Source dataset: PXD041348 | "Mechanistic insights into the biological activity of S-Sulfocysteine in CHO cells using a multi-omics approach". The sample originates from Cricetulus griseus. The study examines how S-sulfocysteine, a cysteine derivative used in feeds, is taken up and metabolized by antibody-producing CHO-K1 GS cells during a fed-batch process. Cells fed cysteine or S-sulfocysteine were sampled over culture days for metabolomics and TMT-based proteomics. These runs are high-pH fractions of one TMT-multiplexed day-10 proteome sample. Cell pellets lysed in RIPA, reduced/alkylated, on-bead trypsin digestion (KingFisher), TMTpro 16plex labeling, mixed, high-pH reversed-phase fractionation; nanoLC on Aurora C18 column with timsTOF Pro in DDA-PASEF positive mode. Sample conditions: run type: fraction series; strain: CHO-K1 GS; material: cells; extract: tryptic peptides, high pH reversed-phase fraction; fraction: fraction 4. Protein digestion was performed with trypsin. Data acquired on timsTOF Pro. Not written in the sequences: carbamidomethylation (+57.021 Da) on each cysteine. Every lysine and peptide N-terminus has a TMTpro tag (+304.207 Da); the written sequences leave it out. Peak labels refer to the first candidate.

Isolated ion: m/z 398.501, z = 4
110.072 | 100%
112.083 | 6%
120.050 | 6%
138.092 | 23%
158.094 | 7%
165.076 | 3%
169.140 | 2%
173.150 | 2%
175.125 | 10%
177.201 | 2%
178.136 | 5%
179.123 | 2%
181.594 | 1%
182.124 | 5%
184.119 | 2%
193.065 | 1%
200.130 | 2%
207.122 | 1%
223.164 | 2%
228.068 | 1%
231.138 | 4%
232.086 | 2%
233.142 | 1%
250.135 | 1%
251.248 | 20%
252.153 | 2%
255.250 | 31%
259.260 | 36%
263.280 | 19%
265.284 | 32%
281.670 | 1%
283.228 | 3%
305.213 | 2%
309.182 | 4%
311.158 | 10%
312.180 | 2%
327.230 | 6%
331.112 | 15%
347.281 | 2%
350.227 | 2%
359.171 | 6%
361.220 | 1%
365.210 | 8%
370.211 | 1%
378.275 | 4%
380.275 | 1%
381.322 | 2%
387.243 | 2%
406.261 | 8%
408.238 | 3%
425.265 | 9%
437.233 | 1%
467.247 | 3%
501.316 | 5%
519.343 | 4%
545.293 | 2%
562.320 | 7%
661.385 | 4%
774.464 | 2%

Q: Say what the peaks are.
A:
- y2 +HR, 312.180
- y3 +L, 425.265
- y4 +H, 562.320
- y5 +V, 661.385
- y6 +L, 774.464
- b1 +T, 406.261
- b2 +I, 519.343
- y1-NH3, 158.094
- y3-NH3, 408.238
- y4-NH3, 545.293
- immonium H, 110.072
- whole tag, 305.213

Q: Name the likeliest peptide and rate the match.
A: TIAQVLVHLHR - 0.99

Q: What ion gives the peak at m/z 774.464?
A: At m/z 774.464 the ion is y6, which denotes the last 6 residues (LVHLHR), charge 1+.

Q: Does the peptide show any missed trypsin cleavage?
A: No, none.

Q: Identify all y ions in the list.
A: y2, y3, y4, y5 and y6.

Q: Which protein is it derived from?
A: Gamma-soluble NSF attachment protein (Napg, A0A8C2MQ89), residues 197 to 207.